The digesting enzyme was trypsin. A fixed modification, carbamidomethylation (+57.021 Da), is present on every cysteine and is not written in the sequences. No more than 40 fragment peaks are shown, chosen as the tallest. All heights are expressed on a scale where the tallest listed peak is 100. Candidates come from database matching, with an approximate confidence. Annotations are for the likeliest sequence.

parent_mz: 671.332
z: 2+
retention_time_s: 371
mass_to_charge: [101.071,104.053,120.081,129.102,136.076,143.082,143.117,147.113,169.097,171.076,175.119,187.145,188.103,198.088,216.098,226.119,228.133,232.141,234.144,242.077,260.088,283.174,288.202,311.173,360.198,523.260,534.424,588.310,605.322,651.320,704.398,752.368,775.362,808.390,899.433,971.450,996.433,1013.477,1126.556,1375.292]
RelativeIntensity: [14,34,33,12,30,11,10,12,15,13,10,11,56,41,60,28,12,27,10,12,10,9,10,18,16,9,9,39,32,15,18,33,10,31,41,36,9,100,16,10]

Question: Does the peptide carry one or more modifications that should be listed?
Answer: None to report.

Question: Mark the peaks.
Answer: 175.119: y(1); 232.141: y(2); 360.198: y(3); 523.260: y(4); 651.320: y(5); 752.368: y(6); 899.433: y(7); 1013.477: y(8); 1126.556: y(9); 216.098: b(2); 198.088: b(2)-18; 311.173: b(3)-18; 188.103: a(2); 228.133: internal IN; 101.071: imm(Q); 120.081: imm(F); 136.076: imm(Y)

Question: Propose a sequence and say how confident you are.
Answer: NTINFTQYQGR [high, 99%]

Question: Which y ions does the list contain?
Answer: y1, y2, y3, y4, y5, y6, y7, y8 and y9.

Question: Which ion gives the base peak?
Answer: The ion observed at m/z 1013.477 is y(8). It represents the last 8 residues (NFTQYQGR), charge 1+.

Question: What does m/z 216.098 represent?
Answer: m/z 216.098 is due to b(2), that is, the first 2 residues (NT), charge 1+.

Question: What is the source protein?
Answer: Toxin (F7218_05675, A0A7K1P1H8, Helicobacter pylori), residues 2480 to 2490; the same sequence is also encoded elsewhere (other genes: 18).